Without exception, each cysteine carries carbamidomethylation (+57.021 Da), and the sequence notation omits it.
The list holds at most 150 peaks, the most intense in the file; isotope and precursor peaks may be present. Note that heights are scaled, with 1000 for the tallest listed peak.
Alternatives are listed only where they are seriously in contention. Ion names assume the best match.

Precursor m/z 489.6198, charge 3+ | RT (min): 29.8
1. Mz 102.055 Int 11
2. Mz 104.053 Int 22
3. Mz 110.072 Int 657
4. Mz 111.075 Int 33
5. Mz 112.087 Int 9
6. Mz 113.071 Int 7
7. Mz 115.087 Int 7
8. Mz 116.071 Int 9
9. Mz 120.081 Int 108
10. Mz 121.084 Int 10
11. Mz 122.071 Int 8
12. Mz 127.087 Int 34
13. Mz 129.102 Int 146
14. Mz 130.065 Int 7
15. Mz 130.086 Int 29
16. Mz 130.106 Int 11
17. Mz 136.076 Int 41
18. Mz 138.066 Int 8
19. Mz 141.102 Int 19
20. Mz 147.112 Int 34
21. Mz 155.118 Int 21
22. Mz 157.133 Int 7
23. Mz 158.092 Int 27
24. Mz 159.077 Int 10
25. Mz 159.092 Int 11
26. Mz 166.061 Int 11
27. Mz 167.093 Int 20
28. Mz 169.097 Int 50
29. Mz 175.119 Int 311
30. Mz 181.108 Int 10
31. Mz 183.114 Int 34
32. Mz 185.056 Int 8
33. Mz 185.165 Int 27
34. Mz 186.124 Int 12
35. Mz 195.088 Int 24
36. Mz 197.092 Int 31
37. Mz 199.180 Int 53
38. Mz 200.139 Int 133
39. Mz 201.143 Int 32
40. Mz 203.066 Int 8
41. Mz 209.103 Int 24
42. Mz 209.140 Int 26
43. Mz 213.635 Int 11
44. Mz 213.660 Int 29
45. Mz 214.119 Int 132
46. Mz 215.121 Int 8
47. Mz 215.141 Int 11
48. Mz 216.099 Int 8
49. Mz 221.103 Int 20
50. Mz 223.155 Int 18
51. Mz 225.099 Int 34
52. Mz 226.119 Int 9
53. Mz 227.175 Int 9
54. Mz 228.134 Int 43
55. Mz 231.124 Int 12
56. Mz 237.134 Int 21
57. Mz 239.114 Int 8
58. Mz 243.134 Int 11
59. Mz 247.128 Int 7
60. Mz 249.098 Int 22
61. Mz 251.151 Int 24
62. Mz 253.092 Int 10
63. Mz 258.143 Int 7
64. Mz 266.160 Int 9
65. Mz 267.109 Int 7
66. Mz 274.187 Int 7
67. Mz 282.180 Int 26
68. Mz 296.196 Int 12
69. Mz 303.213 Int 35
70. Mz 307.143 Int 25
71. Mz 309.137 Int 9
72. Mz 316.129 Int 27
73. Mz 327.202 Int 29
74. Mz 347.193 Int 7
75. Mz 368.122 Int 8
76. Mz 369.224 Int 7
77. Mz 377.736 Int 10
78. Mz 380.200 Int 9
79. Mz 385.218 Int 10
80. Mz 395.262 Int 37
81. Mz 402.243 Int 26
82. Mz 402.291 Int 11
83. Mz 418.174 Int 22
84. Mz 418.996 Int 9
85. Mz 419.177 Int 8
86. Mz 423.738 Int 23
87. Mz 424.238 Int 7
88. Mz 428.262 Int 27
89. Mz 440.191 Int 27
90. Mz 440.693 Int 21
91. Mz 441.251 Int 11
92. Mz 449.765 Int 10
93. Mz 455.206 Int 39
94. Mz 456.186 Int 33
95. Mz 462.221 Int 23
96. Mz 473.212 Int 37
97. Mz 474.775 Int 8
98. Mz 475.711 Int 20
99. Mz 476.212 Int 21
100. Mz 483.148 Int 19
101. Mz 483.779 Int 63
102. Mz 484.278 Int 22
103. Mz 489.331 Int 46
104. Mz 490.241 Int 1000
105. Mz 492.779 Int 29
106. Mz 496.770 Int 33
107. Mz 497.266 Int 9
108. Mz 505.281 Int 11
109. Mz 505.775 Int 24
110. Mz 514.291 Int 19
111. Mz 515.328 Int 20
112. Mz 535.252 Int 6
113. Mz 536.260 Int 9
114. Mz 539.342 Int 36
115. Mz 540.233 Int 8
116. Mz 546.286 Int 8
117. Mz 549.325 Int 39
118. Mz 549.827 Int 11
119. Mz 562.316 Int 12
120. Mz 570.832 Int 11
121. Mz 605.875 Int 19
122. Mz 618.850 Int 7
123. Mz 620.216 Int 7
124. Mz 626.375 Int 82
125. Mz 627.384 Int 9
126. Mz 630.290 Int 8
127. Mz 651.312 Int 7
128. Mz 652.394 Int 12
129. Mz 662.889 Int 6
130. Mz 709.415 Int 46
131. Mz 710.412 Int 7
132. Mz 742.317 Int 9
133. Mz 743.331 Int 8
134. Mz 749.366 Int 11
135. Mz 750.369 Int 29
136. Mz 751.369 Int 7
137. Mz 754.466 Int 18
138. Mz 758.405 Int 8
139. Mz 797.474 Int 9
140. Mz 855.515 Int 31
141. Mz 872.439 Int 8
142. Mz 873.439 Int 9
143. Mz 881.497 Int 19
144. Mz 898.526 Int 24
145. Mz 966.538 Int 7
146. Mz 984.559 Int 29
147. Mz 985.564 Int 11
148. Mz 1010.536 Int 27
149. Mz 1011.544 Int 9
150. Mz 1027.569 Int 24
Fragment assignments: none
Call: no confident match

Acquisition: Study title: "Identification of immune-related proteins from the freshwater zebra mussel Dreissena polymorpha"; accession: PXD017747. The sample originates from Dreissena polymorpha. The proteins were cleaved with trypsin. Measured on Q Exactive HF.